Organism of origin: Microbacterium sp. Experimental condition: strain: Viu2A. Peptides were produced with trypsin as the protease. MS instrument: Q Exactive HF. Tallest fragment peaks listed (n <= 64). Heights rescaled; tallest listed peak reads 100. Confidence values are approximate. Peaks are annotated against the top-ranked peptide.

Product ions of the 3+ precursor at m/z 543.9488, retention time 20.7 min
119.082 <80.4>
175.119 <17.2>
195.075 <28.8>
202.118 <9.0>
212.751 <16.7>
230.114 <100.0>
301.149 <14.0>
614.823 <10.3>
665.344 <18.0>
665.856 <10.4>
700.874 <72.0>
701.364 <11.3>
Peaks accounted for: y(1) at 175.12 | y(11) 2+ at 614.82 | y(12) 2+ at 665.34 | y(13) 2+ at 700.87 | b(2) at 230.11 | b(3) at 301.15 | a(2) at 202.12
Proposed sequence: TQATTQATDAVRPNR
Reliability: 0.90
Modified residues: none; Error: +0.9 ppm; Intensity explained: 62%; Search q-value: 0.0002; Order not shown by the fragments: T1-Q2, T5-N14